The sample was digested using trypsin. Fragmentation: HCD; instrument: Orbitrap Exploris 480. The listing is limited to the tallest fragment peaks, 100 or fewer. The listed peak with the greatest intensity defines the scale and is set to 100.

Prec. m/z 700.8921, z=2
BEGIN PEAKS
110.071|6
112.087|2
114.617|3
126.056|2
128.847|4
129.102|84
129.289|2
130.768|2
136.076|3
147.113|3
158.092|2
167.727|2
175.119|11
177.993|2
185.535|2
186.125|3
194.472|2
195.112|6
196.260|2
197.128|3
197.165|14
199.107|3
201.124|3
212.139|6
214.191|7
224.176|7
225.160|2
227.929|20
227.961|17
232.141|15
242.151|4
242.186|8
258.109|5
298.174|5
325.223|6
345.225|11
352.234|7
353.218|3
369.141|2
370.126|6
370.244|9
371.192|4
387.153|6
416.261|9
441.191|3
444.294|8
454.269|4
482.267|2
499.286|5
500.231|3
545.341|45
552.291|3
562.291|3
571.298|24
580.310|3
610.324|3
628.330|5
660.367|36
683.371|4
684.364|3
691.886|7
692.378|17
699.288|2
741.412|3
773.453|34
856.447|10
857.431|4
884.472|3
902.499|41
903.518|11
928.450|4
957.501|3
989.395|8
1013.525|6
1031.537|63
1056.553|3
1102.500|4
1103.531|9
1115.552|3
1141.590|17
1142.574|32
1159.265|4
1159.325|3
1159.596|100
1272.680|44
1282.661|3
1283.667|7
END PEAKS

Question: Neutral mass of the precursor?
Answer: Using (m/z − 1.00728) × 2, the mass is 1399.770 Da.

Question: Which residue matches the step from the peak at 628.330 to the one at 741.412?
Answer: Gap: 113.082 | Match: leucine or isoleucine (L/I) | Residue mass: 113.084

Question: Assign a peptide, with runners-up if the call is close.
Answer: KIQEELDTVIGR, probability 0.99

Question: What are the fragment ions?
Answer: 112.087 [Imm-R-NH3]; 158.092 [y1-NH3]; 175.119 [y1]; 201.124 [TV internal]; 214.191 [a2]; 224.176 [b2-H2O]; 225.160 [b2-NH3]; 232.141 [y2]; 242.151 [IQ internal]; 242.186 [b2]; 258.109 [QE internal]; 345.225 [y3]; 352.234 [b3-H2O]; 353.218 [b3-NH3]; 369.141 [QEE-H2O internal]; 370.244 [b3]; 371.192 [IQE internal]; 387.153 [QEE internal]; 444.294 [y4]; 482.267 [b4-NH3]; 499.286 [b4]; 545.341 [y5]; 571.298 [y10-H2O^2]; 580.310 [y10^2]; 610.324 [b5-H2O]; 628.330 [b5]; 660.367 [y6]; 691.886 [precursor-H2O^2]; 692.378 [precursor-NH3^2]; 741.412 [b6]; 773.453 [y7]; 856.447 [b7]; 902.499 [y8]; 957.501 [b8]; 1013.525 [y9-H2O]; 1031.537 [y9]; 1056.553 [b9]; 1141.590 [y10-H2O]; 1142.574 [y10-NH3]; 1159.596 [y10]; 1272.680 [y11]

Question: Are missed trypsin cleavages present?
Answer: Cleavage was missed after K1, for a total of 1.

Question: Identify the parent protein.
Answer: Cytochrome P450 1A1 (Cyp1a1, P00184, Mus musculus), residues 346 to 357; it is shared, with other genes numbering 1.

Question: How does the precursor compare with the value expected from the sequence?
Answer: +1.8 ppm, based on a calculated m/z of 700.8908.

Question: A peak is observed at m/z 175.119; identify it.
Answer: It is y1 at m/z 175.119: the last residue (R), charge 1+.